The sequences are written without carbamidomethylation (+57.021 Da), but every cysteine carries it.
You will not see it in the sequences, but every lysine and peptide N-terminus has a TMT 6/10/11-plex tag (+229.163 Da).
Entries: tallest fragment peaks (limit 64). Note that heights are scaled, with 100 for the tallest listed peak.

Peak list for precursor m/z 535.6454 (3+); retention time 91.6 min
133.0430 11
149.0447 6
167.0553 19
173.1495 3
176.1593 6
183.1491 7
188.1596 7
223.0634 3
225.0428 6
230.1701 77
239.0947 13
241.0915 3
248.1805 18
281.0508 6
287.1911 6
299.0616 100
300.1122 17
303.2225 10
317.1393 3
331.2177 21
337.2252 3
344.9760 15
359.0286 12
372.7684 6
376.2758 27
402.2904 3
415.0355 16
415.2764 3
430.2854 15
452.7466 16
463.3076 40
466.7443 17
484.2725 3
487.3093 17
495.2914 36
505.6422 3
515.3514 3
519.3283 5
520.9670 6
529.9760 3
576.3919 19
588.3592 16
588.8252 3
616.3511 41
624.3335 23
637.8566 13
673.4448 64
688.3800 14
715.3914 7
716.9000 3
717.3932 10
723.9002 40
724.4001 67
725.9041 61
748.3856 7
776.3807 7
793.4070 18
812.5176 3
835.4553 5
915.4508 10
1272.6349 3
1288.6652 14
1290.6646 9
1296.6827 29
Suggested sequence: TVGECRPLSK
Posterior probability: 99%
Modified residues: only the fixed ones; Formula: C63[13C]8H123N17[15N]2O20S; Precursor error: +1.4 ppm; Intensity explained: 43%; Backbone bonds with an ion: 9 of 9; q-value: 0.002; From protein: Small ribosomal subunit protein uS17 (RPS11, P62280); Protein's organism: Homo sapiens; Measured neutral mass: 1603.914 Da; Residues whose order the peaks leave open: none
Marked peaks:
133.0430 11 Imm-C(cam)
149.0447 6 unknown
167.0553 19 unknown
173.1495 3 unknown
176.1593 6 unknown
183.1491 7 unknown
188.1596 7 unknown
223.0634 3 unknown
225.0428 6 unknown
230.1701 77 tag ion
239.0947 13 unknown
241.0915 3 unknown
248.1805 18 unknown
281.0508 6 unknown
287.1911 6 unknown
299.0616 100 unknown
300.1122 17 unknown
303.2225 10 a_1
317.1393 3 unknown
331.2177 21 b_1
337.2252 3 y_4++
344.9760 15 unknown
359.0286 12 unknown
372.7684 6 unknown
376.2758 27 y_1
402.2904 3 a_2
415.0355 16 unknown
415.2764 3 y_5++
430.2854 15 b_2
452.7466 16 unknown
463.3076 40 y_2
466.7443 17 b_6++
484.2725 3 unknown
487.3093 17 b_3
495.2914 36 y_6++
505.6422 3 unknown
515.3514 3 unknown
519.3283 5 unknown
520.9670 6 unknown
529.9760 3 unknown
576.3919 19 y_3
588.3592 16 a_4
588.8252 3 unknown
616.3511 41 b_4
624.3335 23 unknown
637.8566 13 y_9++
673.4448 64 y_4
688.3800 14 unknown
715.3914 7 unknown
716.9000 3 unknown
717.3932 10 unknown
723.9002 40 unknown
724.4001 67 unknown
725.9041 61 unknown
748.3856 7 a_5
776.3807 7 b_5
793.4070 18 unknown
812.5176 3 y_5-NH3
835.4553 5 unknown
915.4508 10 b_6-NH3
1272.6349 3 unknown
1288.6652 14 unknown
1290.6646 9 unknown
1296.6827 29 unknown

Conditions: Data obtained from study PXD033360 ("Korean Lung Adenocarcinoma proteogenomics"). The origin of the sample is Homo sapiens. Recorded for this sample: material: lung tissue; clinical group: never-smoker lung adenocarcinoma without EGFR or ALK alteration; extract: tryptic peptides, high-pH reversed-phase fraction, global proteome; fraction: 2. Digested with trypsin. MS2 spectra: HCD, acquired on Q Exactive.